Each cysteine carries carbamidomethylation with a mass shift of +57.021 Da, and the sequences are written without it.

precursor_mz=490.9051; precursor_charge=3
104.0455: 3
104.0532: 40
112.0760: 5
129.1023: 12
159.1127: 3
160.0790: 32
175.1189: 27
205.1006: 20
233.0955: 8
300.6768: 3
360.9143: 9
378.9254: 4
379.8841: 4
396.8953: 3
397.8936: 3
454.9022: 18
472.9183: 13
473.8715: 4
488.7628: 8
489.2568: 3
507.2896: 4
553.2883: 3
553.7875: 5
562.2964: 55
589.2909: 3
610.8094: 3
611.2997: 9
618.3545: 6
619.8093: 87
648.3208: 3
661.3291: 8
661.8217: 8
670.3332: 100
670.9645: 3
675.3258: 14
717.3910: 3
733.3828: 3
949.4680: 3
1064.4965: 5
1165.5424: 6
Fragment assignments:
y1 +R 175.1189
y5 618.3545
y6 +D 733.3828
y8(2+) +SR 488.7628
y9(2+) +F 562.2964
y10(2+) +D 619.8093
y11(2+) +T 670.3332
b2 +MT 233.0955
y5-H2O(2+) 300.6768
y9-H2O(2+) 553.2883
y9-NH3(2+) 553.7875
y10-H2O(2+) 610.8094
y10-NH3(2+) 611.2997
y11-H2O(2+) 661.3291
y11-NH3(2+) 661.8217
a2 205.1006
immonium M 104.0532
Leading candidate: MTDFSRDESVKR
Probability: 99%
PTMs: none
Calculated mass: 1469.6933 Da
Precursor error: +0.1 ppm
Bond coverage: 7 of 11
Protein: GTPase Obg (obgE, A0ABM5LZJ7)
Residues: 381-392
Organism: Bacillus atrophaeus
Precursor neutral mass: 1469.693 Da
Residues the ladder does not order: S5-R6, E8-K11

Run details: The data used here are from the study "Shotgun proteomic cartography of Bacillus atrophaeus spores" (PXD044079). Organism of origin: Bacillus atrophaeus ATCC 9372. Experimental condition: strain: ATCC 9372; material: spores; extract: SDS-PAGE single band, trypsin digest. Cleavage enzyme: trypsin. For these measurements the instrument was Q Exactive HF.